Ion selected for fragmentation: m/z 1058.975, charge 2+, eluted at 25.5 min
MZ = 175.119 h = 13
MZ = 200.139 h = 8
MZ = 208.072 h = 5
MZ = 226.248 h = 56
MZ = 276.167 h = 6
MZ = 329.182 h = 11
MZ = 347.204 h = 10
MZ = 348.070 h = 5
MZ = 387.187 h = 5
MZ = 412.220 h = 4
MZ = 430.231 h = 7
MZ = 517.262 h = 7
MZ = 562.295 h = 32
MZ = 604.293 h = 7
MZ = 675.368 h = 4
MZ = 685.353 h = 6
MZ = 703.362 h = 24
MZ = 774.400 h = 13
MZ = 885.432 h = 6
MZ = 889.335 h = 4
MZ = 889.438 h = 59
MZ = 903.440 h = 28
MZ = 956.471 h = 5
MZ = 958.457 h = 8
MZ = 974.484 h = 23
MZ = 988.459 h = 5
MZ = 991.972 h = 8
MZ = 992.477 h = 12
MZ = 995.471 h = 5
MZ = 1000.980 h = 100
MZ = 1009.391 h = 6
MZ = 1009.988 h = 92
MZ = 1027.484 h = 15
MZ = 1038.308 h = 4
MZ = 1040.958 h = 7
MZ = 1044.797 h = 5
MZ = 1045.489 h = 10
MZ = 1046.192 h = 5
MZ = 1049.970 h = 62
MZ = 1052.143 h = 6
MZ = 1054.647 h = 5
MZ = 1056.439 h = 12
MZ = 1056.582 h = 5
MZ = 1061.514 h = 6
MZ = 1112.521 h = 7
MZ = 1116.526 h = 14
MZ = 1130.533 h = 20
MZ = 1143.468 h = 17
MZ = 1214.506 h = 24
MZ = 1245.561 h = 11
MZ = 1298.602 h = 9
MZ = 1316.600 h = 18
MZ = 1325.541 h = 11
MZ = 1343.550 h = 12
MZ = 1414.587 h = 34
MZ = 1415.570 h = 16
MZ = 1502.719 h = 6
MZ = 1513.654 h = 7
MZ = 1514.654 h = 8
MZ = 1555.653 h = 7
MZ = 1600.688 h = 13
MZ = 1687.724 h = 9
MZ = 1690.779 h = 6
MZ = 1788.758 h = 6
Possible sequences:
1. AKETSSVAEASS(+79.97)PTESQATR, probability 0.99
PTMs: phosphorylation on S12; Calculated mass: 2115.9321 Da; Matched intensity: 69%; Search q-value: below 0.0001; Stretches of unproven order: A1-K2, P13-E15, S16-Q17
Labelled peaks:
m/z 175.119: y1
m/z 276.167: y2
m/z 347.204: y3
m/z 562.295: y5
m/z 889.438: y8
m/z 1056.439: y9
m/z 1143.468: y10
m/z 1214.506: y11
m/z 1343.550: y12
m/z 1414.587: y13
m/z 1513.654: y14
m/z 1600.688: y15
m/z 1687.724: y16
m/z 1788.758: y17
m/z 200.139: b2
m/z 329.182: b3
m/z 430.231: b4
m/z 517.262: b5
m/z 604.293: b6
m/z 703.362: b7
m/z 774.400: b8
m/z 903.440: b9
m/z 974.484: b10
m/z 1061.514: b11
m/z 1555.653: b15
m/z 958.457: y9-H3PO4
m/z 1045.489: y10-H3PO4
m/z 1116.526: y11-H3PO4
m/z 1245.561: y12-H3PO4
m/z 1316.600: y13-H3PO4
m/z 1502.719: y15-H3PO4
m/z 1690.779: y17-H3PO4
m/z 412.220: b4-H2O
m/z 685.353: b7-H2O
m/z 885.432: b9-H2O
m/z 956.471: b10-H2O
m/z 1130.533: b12-H3PO4
m/z 675.368: a7
m/z 1009.988: precursor-H3PO4 2+
m/z 1049.970: precursor-H2O 2+
m/z 387.187: internal-SVAE
m/z 1514.654: y14 13C

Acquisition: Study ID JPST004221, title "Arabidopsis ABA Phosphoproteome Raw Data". Sample from Arabidopsis thaliana. Sample conditions: strain: Col-0; genotype: wild type; material: shoot; treatment: abscisic acid (ABA); dose: 50 µM; time: 90 min; extract: phosphopeptide enrichment (HAMMOC). For digestion, trypsin was used. The measurements used Q Exactive as the mass spectrometer and HCD for fragmentation.